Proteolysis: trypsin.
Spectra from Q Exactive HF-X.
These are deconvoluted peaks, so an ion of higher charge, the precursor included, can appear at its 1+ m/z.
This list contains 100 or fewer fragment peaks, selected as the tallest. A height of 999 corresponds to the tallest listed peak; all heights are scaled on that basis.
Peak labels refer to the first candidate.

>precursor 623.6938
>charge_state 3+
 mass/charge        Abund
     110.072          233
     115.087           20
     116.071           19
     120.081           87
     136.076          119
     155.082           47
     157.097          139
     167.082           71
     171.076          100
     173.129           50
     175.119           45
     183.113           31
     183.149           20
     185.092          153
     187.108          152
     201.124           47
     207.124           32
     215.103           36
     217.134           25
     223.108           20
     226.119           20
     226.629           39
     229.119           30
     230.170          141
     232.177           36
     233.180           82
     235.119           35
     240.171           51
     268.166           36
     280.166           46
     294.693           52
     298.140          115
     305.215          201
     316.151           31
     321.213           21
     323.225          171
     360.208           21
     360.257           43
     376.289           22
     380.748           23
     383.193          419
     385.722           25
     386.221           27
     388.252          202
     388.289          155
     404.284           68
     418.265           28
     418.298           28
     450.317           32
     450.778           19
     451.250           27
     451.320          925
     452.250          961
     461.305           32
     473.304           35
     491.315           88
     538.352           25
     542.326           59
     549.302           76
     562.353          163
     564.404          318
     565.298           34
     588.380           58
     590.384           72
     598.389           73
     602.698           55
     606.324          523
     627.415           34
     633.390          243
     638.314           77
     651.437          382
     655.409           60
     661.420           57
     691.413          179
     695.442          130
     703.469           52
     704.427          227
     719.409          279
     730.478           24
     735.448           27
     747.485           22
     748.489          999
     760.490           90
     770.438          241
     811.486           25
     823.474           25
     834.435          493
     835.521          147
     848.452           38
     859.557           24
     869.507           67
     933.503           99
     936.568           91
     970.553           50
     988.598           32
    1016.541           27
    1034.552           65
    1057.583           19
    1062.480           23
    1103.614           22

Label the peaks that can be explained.
451.320 y1, 564.404 y2, 651.437 y3, 748.489 y4, 835.521 y5, 418.265 y5^2, 936.568 y6, 452.250 b1, 549.302 b2, 606.324 b3, 719.409 b4, 834.435 b5, 933.503 b6, 1034.552 b7, 730.478 y4-H2O, 542.326 b3-CH4SO, 655.409 b4-CH4SO, 770.438 b5-CH4SO, 869.507 b6-CH4SO, 970.553 b7-CH4SO, 1016.541 b7-H2O, 1057.583 b8-CH4SO, 691.413 a4, 155.082 internal-PG, 157.097 internal-SP-CO, 167.082 internal-SP-H2O, 173.129 internal-VT-CO, 183.113 internal-VT-H2O, 185.092 internal-SP, 187.108 internal-DV-CO, 201.124 internal-VT, 215.103 internal-DV, 229.119 internal-ID, 268.166 internal-PGI, 298.140 internal-DVT-H2O, 316.151 internal-DVT, 383.193 internal-PGID, 305.215 cleaved tag

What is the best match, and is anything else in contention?
* [+304.2071]-M[+15.9949]PGIDVTSPSLK[+304.2071]	0.99